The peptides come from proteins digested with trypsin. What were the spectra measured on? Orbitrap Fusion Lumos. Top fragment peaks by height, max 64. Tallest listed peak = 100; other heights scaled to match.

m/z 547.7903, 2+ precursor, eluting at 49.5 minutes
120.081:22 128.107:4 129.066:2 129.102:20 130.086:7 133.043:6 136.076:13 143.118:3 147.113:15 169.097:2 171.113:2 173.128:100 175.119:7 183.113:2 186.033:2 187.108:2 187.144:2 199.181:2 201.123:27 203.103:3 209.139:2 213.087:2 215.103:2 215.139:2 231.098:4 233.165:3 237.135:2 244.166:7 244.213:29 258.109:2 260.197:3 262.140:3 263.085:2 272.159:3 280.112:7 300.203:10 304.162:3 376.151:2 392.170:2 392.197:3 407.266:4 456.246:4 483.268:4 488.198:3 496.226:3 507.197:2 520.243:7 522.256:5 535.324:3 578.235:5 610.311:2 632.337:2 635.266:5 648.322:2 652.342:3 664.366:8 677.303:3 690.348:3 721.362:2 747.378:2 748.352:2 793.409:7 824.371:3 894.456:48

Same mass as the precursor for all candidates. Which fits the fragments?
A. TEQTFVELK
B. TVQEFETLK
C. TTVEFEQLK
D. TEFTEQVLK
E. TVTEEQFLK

Answer: E

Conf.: very strong, 99%
Peak labels:
ion	m/z
Imm-F	120.081
y1-H2O	129.102
y1-NH3	130.086
y1	147.113
a2	173.128
b2-H2O	183.113
b2	201.123
int(TE-CO)	203.103
int(TE-H2O)	213.087
int(TE)	231.098
int(EQ)	258.109
y2	260.197
y3	407.266
int(TEEQ)	488.198
y4	535.324
y5	664.366
y6	793.409
y7	894.456